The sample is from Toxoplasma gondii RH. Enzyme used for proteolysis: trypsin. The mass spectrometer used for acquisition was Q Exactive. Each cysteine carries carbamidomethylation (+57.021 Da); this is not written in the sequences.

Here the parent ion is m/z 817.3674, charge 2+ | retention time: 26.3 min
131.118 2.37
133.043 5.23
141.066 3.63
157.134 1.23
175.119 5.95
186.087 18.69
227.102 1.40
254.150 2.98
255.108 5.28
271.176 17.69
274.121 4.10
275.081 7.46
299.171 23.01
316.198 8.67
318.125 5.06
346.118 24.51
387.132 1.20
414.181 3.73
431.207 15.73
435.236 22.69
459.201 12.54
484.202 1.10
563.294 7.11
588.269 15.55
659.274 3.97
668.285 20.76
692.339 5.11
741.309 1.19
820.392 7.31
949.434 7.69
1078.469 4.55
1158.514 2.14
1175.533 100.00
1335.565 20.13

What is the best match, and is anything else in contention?
GGALCPEEQEQPYR (near certain)

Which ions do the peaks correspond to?
175.12 [y1], 435.24 [y3], 563.29 [y4], 692.34 [y5], 820.39 [y6], 949.43 [y7], 1175.53 [y9], 588.27 [y9²⁺], 1335.57 [y10], 668.29 [y10²⁺], 186.09 [b3], 299.17 [b4], 459.20 [b5], 1158.51 [y9-NH3], 659.27 [y10-H2O²⁺], 271.18 [a4], 431.21 [a5], 227.10 [int PE], 274.12 [int LC], 387.13 [int CPE], 484.20 [int PEEQ], 741.31 [int PEEQEQ], 133.04 [imm. C(cam)]